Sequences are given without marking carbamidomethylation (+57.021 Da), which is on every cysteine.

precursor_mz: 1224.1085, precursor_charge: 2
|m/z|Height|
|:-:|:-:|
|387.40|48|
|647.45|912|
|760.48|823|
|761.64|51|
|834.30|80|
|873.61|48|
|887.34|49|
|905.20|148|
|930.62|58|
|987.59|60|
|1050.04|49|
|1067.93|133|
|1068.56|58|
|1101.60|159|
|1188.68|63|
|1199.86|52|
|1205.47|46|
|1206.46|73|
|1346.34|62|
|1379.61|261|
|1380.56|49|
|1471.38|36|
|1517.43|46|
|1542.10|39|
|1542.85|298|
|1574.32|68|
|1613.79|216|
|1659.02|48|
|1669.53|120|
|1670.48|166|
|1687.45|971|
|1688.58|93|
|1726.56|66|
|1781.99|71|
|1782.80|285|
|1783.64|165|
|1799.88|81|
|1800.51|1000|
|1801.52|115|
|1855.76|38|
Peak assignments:
387.40 → y(3) +VIR
647.45 → y(5) +PY
760.48 → y(6) +L
873.61 → y(7) +I
930.62 → y(8) +G
987.59 → y(9) +G
1101.60 → y(10) +N
1379.61 → y(12) +YD
1542.85 → y(13) +Y
1613.79 → y(14) +A
1855.76 → y(16) +EL
834.30 → b(7)
905.20 → b(8) +A
1068.56 → b(9) +Y
1346.34 → b(11) +YD
1517.43 → b(13) +NG
1574.32 → b(14) +G
1687.45 → b(15) +I
1800.51 → b(16) +L
887.34 → b(8)-H2O
1669.53 → b(15)-H2O
1670.48 → b(15)-NH3
1782.80 → b(16)-H2O
761.64 → y(6) iso1
1380.56 → y(12) iso1
1688.58 → b(15) iso1
1783.64 → b(16)-H2O iso1
1801.52 → b(16) iso1
Ranked matches: {"FDTEVELAYYDNGGILPYVIR": "99%"}
Modifications: none
Chemical formula: C114H167N25O35
Calculated monoisotopic mass: 2446.2056 Da
Precursor mass error: -1.3 ppm
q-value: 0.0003
Neutral mass: 2446.202 Da
Order not shown by the fragments: F1-V5, E6-L7, Y10-D11, P17-Y18, V19-R21

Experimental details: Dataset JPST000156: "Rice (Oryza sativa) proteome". The sample was taken from Oryza sativa. The sample: material: undifferentiated cultured cells; extract: tryptic digest; fraction: IEF fraction 1. Protein cleavage by trypsin. Source instrument: LTQ Orbitrap. The fragment scans are low resolution (about ±0.5 m/z).